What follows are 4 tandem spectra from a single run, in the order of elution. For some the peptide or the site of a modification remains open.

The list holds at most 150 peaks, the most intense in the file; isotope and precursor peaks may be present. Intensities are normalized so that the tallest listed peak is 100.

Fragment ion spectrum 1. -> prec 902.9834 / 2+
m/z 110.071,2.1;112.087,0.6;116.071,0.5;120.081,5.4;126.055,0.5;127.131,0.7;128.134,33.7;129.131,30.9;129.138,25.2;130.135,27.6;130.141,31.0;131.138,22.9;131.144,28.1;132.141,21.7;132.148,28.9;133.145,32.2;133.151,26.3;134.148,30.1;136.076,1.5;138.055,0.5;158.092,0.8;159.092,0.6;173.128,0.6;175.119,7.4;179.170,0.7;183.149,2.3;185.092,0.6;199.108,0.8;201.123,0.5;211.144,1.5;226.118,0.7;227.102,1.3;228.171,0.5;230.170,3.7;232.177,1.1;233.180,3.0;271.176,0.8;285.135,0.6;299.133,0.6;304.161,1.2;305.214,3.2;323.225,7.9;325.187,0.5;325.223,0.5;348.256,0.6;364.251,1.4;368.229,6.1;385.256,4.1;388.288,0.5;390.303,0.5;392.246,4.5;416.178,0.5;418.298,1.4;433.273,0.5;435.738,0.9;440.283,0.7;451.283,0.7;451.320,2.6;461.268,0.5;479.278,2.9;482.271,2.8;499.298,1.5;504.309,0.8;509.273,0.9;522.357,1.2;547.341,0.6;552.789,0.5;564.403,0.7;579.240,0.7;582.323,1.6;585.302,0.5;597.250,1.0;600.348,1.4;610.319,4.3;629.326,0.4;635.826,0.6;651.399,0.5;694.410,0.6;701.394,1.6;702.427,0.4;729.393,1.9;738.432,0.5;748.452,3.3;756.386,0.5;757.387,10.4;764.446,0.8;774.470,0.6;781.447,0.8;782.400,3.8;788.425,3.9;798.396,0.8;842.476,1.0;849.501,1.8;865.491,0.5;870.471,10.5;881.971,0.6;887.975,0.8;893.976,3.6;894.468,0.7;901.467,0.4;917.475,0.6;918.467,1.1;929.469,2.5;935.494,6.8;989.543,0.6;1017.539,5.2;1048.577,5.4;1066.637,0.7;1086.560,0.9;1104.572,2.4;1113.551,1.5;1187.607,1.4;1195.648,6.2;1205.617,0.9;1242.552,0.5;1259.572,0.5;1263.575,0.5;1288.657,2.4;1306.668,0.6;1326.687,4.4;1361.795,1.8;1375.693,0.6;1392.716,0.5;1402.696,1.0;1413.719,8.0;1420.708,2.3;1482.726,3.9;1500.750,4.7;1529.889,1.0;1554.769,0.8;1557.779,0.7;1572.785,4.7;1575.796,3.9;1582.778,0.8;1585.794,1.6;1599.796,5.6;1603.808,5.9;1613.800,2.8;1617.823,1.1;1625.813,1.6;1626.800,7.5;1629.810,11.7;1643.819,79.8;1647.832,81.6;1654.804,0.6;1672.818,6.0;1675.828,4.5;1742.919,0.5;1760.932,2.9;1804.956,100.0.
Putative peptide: (tmtpro)-SSMFIFSTTNPIR (prob. 0.99)
Modifications: a TMTpro tag on the N-terminus | Formula: C75[13C]7H130N18[15N]2O23S | Protein's organism: Rattus norvegicus
Identified fragments: 175.119 [y1], 385.256 [y3], 499.298 [y4], 600.348 [y5], 701.394 [y6], 788.425 [y7], 935.494 [y8], 1048.577 [y9], 1195.648 [y10], 1326.687 [y11], 1413.719 [y12], 392.246 [b1], 479.278 [b2], 610.319 [b3], 757.387 [b4], 870.471 [b5], 1017.539 [b6], 1104.572 [b7], 1205.617 [b8], 1306.668 [b9], 1420.708 [b10], 158.092 [y1-NH3], 271.176 [y2-NH3], 368.229 [y3-NH3], 482.271 [y4-NH3], 917.475 [y8-H2O], 918.467 [y8-NH3], 461.268 [b2-H2O], 1086.560 [b7-H2O], 1187.607 [b8-H2O], 1288.657 [b9-H2O], 1402.696 [b10-H2O], 364.251 [a1], 451.283 [a2], 582.323 [a3], 729.393 [a4], 842.476 [a5], 989.543 [a6], 1392.716 [a10], 893.976 [precursor-H2O++], 1804.956 [precursor], 325.187 [int. NPI], 112.087 [imm. R-NH3], 120.081 [imm. F], 305.214 [intact tag], 127.131 [reporter ion], 128.134 [reporter ion], 129.131 [reporter ion], 129.138 [reporter ion], 130.135 [reporter ion], 130.141 [reporter ion], 131.138 [reporter ion], 131.144 [reporter ion], 132.141 [reporter ion], 132.148 [reporter ion], 133.145 [reporter ion], 133.151 [reporter ion], 134.148 [reporter ion]

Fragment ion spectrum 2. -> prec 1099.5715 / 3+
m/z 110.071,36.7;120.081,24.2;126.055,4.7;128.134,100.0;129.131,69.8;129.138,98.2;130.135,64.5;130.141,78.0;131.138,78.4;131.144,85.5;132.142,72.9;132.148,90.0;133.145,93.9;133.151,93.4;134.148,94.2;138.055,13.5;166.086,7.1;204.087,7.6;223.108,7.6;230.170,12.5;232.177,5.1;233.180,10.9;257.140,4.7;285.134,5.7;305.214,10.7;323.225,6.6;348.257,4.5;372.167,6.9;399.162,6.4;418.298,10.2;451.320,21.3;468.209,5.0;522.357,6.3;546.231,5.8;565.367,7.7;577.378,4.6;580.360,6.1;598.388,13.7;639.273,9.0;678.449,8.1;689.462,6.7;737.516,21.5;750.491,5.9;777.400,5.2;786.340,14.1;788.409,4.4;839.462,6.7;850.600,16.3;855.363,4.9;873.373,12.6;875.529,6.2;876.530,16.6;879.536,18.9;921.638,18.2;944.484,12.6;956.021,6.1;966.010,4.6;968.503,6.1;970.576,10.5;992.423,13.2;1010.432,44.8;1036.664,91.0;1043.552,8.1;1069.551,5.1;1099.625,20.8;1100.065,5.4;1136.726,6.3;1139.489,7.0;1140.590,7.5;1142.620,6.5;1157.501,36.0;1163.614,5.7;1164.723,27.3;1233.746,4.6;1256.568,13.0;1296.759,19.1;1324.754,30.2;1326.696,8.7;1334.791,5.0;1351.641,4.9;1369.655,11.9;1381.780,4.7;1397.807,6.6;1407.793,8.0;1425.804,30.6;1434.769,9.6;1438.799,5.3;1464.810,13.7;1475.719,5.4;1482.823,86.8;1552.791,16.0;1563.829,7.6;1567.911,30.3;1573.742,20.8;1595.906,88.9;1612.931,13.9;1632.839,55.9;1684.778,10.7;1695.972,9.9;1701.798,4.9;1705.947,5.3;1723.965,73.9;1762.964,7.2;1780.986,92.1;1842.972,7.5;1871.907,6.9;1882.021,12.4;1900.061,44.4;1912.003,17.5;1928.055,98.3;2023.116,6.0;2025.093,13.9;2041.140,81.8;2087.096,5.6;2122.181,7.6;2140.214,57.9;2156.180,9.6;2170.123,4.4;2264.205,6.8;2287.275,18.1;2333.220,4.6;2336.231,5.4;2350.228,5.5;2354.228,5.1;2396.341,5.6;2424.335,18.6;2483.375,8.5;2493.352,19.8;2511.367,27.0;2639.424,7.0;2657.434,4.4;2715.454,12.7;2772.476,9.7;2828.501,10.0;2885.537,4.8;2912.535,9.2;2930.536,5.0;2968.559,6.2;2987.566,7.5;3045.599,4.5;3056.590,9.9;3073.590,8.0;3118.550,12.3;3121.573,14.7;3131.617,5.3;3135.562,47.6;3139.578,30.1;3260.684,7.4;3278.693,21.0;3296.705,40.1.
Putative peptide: (tmtpro)-K(tmtpro)LADQC(cam)TGLQGFLVFHSFGGGTGSGF (prob. 0.99)
Modifications: a TMTpro tag on the N-terminus, a TMTpro tag on K1 and carbamidomethylation on C6 | Formula: C137[13C]14H228N34[15N]4O42S
Identified fragments: 166.086 [y1], 223.108 [y2], 468.209 [y5], 639.273 [y8], 786.340 [y9], 873.373 [y10], 1010.432 [y11], 1157.501 [y12], 1256.568 [y13], 1369.655 [y14], 1573.742 [y16], 1701.798 [y17], 1871.907 [y19], 737.516 [b1], 850.600 [b2], 921.638 [b3], 1036.664 [b4], 1164.723 [b5], 1324.754 [b6], 1425.804 [b7], 1482.823 [b8], 1595.906 [b9], 1723.965 [b10], 1780.986 [b11], 1928.055 [b12], 2041.140 [b13], 2140.214 [b14], 2287.275 [b15], 2424.335 [b16], 2511.367 [b17], 2715.454 [b19], 2772.476 [b20], 2930.536 [b22], 2987.566 [b23], 3131.617 [b25], 855.363 [y10-H2O], 992.423 [y11-H2O], 1139.489 [y12-H2O], 1351.641 [y14-H2O], 1684.778 [y17-NH3], 1407.793 [b7-H2O], 1464.810 [b8-H2O], 1705.947 [b10-H2O], 1762.964 [b11-H2O], 956.021 [b12-NH3++], 2023.116 [b13-H2O], 2122.181 [b14-H2O], 2493.352 [b17-H2O], 2912.535 [b22-H2O], 3056.590 [b24-H2O], 1136.726 [a5], 1296.759 [a6], 1397.807 [a7], 1567.911 [a9], 1695.972 [a10], 1900.061 [a12], 2396.341 [a16], 2483.375 [a17], 3296.705 [precursor], 257.140 [int. FH-CO], 285.134 [int. FH], 372.167 [int. FHS], 110.071 [imm. H], 120.081 [imm. F], 305.214 [intact tag], 128.134 [reporter ion], 129.131 [reporter ion], 129.138 [reporter ion], 130.135 [reporter ion], 130.141 [reporter ion], 131.138 [reporter ion], 131.144 [reporter ion], 132.142 [reporter ion], 132.148 [reporter ion], 133.145 [reporter ion], 133.151 [reporter ion], 134.148 [reporter ion]

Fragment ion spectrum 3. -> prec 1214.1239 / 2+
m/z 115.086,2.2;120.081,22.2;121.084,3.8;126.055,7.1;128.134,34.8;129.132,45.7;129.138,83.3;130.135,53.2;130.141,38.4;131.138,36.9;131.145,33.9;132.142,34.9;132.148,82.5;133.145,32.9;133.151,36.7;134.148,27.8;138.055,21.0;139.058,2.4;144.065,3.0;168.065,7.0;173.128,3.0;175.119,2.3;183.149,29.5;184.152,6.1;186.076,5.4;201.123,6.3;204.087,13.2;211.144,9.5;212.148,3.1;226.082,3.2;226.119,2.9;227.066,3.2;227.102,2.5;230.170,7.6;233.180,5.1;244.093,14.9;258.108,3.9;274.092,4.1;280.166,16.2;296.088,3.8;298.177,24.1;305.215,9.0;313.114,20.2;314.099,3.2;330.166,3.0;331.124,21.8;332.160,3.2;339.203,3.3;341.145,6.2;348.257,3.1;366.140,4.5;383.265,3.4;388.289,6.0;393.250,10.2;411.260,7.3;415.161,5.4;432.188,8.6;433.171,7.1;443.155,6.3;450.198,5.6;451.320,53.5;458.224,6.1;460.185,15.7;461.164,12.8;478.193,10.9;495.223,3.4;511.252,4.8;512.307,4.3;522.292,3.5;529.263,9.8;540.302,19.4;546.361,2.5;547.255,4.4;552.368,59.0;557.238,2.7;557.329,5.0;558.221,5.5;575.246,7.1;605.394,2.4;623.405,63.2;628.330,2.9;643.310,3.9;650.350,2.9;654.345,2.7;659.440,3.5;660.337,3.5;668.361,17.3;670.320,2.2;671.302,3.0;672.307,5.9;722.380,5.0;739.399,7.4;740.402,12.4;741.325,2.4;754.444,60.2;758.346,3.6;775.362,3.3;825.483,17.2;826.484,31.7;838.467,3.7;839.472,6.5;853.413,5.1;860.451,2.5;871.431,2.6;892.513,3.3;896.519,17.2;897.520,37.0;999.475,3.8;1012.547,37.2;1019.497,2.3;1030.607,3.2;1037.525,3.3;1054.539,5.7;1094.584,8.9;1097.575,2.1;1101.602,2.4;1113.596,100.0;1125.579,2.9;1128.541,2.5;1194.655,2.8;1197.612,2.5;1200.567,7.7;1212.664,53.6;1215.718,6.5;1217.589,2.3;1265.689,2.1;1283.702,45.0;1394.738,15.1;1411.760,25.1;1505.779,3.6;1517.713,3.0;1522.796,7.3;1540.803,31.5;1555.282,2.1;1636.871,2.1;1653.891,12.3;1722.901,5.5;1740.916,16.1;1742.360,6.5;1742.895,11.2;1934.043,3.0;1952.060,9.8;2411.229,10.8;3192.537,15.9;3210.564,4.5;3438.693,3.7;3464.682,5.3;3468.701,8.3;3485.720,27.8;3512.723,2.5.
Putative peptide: QDSFPISLEQAVTDAAMATK(tmtpro) (prob. 0.95)
Modifications: a TMTpro tag on K20 | Formula: C99[13C]7H172N24[15N]2O36S | Protein's organism: Rattus norvegicus
Identified fragments: 451.320 [y1], 552.368 [y2], 623.405 [y3], 754.444 [y4], 825.483 [y5], 896.519 [y6], 244.093 [b2], 331.124 [b3], 478.193 [b4], 575.246 [b5], 775.362 [b7], 605.394 [y3-H2O], 1094.584 [y8-H2O], 1722.901 [y14-NH3], 226.082 [b2-H2O], 227.066 [b2-NH3], 313.114 [b3-H2O], 314.099 [b3-NH3], 460.185 [b4-H2O], 461.164 [b4-NH3], 557.238 [b5-H2O], 558.221 [b5-NH3], 670.320 [b6-H2O], 671.302 [b6-NH3], 999.475 [b9-H2O], 450.198 [a4], 547.255 [a5], 258.108 [int. DAA], 280.166 [int. PIS-H2O], 298.177 [int. PIS], 330.166 [int. SLE], 332.160 [int. SFP], 411.260 [int. PISL], 458.224 [int. SLEQ], 540.302 [int. PISLE], 668.361 [int. PISLEQ], 120.081 [imm. F], 305.215 [intact tag], 128.134 [reporter ion], 129.132 [reporter ion], 129.138 [reporter ion], 130.135 [reporter ion], 130.141 [reporter ion], 131.138 [reporter ion], 131.145 [reporter ion], 132.142 [reporter ion], 132.148 [reporter ion], 133.145 [reporter ion], 133.151 [reporter ion], 134.148 [reporter ion], 121.084 [imm. F M+1]

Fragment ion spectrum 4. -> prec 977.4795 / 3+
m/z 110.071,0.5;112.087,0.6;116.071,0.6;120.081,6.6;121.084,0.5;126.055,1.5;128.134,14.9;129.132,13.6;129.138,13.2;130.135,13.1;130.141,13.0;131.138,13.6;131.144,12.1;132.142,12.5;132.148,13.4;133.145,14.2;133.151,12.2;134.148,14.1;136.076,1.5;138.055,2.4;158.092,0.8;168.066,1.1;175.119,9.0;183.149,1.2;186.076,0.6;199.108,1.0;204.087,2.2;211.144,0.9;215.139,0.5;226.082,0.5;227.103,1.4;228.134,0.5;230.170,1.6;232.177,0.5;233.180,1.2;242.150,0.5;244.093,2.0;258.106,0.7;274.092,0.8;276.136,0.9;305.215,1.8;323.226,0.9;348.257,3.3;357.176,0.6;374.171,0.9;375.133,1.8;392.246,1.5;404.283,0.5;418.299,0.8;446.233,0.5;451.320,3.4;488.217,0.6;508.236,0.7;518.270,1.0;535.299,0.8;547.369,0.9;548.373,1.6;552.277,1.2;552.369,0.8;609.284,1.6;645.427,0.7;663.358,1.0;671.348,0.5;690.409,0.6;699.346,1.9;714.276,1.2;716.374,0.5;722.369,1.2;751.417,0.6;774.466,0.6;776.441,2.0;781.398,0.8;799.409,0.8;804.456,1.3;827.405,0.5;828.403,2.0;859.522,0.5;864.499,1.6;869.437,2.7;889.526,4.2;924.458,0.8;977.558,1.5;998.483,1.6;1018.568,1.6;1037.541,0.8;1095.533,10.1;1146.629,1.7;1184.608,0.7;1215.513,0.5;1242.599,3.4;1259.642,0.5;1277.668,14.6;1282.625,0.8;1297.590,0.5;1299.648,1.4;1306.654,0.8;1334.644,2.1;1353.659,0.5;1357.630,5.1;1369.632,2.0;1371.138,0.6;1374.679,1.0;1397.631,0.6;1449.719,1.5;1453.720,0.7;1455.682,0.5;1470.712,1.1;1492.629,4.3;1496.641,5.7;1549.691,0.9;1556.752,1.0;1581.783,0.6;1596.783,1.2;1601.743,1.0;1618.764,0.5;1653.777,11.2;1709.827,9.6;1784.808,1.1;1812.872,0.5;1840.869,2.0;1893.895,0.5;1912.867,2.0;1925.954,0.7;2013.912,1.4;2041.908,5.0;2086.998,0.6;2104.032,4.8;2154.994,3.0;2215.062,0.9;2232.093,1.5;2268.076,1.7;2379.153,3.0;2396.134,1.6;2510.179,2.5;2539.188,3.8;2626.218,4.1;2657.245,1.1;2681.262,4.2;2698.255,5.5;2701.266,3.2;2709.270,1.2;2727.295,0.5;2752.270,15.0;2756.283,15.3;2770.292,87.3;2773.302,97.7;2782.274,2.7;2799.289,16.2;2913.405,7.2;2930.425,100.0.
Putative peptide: unassigned

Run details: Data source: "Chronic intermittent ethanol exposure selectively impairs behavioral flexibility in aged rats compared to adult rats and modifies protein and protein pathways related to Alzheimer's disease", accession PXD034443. Sample organism: Rattus norvegicus. The sample: material: hippocampus; time: aged (70 weeks old at start); tmt mix: ethanol gavage and water gavage rats; fraction: 20. Proteolysis was carried out with trypsin. The spectra were recorded on Q Exactive HF.